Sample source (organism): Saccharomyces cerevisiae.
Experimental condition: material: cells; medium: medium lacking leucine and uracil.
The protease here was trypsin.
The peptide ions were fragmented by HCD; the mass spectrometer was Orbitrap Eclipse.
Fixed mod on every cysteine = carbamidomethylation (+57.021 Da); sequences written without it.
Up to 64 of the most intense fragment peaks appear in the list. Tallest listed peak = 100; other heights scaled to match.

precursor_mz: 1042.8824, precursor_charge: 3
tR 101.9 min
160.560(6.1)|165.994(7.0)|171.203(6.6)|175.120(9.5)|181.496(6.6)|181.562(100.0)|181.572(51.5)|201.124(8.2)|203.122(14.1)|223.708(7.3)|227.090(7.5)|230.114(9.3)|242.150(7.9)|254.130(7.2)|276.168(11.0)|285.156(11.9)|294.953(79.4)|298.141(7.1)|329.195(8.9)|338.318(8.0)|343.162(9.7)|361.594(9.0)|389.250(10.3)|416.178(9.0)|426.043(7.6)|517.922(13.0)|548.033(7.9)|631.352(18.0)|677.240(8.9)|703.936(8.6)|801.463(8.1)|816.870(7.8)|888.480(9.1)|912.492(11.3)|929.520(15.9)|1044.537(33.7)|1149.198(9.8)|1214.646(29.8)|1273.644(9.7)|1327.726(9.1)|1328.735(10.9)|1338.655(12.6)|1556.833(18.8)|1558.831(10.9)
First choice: MVLNENDLNLDSIVTQLK(+42.01)DQK(+42.01)NQLTR
How sure: 40%
Lower-ranked matches: none
Observed mass: 3125.625 Da
Peaks accounted for: 175.120: y1, 203.122: a2, 276.168: y2, 343.162: internal NDL, 389.250: y3, 631.352: y5, 801.463: y6, 912.492: y7-NH3, 929.520: y7, 1044.537: y8, 1214.646: y9, 1327.726: y10, 1328.735: y10+i, 1556.833: y12